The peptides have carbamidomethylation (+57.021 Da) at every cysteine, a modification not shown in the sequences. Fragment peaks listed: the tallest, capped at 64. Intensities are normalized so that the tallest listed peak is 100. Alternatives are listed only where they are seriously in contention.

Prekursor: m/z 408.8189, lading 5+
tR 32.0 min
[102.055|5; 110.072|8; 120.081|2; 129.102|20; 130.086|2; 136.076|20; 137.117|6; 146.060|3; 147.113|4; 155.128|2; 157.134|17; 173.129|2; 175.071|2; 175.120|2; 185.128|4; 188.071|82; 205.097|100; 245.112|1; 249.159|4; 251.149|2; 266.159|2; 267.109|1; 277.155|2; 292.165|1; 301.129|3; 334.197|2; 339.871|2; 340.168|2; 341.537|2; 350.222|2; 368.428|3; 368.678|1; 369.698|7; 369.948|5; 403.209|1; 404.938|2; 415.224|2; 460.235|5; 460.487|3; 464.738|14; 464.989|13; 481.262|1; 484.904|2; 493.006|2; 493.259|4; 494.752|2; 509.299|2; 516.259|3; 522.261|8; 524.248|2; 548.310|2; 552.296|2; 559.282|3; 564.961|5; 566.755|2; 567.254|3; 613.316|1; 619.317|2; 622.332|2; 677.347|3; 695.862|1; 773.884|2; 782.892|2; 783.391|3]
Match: AIYKSSEEDKKEEEVKK
Probability correct: 0.90
PTMs: none | Chemical formula: C88H146N22O33 | Monoisotopic mass: 2039.0423 Da | Precursor error: +7.8 ppm | Protein: General vesicular transport factor p115 (USO1, O60763) | Species: Homo sapiens | Observed mass: 2039.058 Da | Stretches of unproven order: A1-I2, E7-D9, K10-K16
Fragment assignments:
mz,ion
102.055,E immonium
129.102,y1-H2O
130.086,y1-NH3
136.076,Y immonium
147.113,y1
157.134,a2
185.128,b2
339.871,y8^3
493.259,y12^3
509.299,y8^2
522.261,y13^3
564.961,y14^3
619.317,y15^3
622.332,y10-H2O^2
695.862,y11^2
773.884,y13-H2O^2
782.892,y13^2
783.391,y13^2 13C

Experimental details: The sample derives from Homo sapiens. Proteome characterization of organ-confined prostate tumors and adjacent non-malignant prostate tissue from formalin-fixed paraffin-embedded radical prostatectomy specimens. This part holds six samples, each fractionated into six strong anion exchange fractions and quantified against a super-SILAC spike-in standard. Experimental condition: material: prostate tissue, FFPE radical prostatectomy; extract: whole cell protein extract, FASP digest; method: super-SILAC spike-in, SAX fractionation, Q Exactive. Digestion: trypsin. Fragment ions were generated by HCD.